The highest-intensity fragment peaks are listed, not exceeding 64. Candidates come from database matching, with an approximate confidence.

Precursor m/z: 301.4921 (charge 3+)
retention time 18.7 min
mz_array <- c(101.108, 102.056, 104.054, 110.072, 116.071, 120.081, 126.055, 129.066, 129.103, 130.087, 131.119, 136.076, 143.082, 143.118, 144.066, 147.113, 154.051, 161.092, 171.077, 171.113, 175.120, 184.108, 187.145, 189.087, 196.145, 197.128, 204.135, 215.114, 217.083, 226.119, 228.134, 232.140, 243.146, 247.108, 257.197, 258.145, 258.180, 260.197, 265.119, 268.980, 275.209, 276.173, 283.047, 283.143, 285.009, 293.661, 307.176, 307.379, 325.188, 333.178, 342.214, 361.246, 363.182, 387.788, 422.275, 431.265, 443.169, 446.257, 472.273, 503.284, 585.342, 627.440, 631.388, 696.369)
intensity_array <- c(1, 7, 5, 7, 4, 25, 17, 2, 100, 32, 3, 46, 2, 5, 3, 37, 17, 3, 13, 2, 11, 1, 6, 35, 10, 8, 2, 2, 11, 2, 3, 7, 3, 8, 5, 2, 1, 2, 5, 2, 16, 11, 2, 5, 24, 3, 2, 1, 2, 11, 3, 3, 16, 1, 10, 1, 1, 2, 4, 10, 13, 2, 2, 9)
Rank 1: TSEYFKK, probability 98%
Molecular formula: C42H63N9O13 | Calculated monoisotopic mass: 901.4545 Da | Matched intensity: 58% | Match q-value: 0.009 | Stretches of unproven order: T1-S2
Labelled peaks: 129.103 = y1-18 | 136.076 = imm(Y) | 147.113 = y1 | 189.087 = b2 | 130.087 = y1-17 | 120.081 = imm(F) | 275.209 = y2 | 585.342 = y4 | 171.077 = b2-18 | 422.275 = y3 | 696.369 = y5-18 | 102.056 = imm(E) | 257.197 = y2-18 | 161.092 = a2 | 101.108 = imm(K) | 258.180 = y2-17

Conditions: Experimental condition: material: cell pellet. Digestion enzyme: trypsin. Source instrument: Q Exactive.